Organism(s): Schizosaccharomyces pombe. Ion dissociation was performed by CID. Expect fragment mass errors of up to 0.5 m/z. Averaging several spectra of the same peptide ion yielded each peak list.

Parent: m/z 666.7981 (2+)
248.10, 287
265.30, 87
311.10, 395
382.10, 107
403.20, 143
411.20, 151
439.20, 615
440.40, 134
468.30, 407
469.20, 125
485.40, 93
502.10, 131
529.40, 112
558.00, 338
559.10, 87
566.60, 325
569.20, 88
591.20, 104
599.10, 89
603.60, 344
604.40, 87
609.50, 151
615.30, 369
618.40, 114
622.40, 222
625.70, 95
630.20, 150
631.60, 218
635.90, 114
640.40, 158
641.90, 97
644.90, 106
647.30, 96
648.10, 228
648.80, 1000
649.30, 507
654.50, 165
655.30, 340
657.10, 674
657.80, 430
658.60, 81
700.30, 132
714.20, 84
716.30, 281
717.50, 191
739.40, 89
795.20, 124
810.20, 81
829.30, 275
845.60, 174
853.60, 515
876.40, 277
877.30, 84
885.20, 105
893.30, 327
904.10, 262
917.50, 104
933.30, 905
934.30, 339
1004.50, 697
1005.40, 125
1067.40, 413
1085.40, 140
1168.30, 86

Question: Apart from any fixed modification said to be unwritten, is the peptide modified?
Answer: Yes, namely carbamidomethylation on C6.

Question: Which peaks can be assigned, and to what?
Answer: y2 +TK 248.10, y3 +Y 411.20, y4 +G 468.30, y5 +F 615.30, y6 +T 716.30, y7 +C(cam) 876.40, y8 +G 933.30, y9 +A 1004.50, y10++ +Q 566.60, b10 1085.40, b3-H2O 311.10, b4-H2O 382.10, b7-H2O 700.30, b10-H2O 1067.40, parent-H2O++ 657.80, y4 M+1 469.20, y7 M+1 877.30, y8 M+1 934.30, y9 M+1 1005.40

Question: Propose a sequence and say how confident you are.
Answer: {"EAQAGC(cam)TFGYTK": 0.99}

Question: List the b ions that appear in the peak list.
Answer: b10.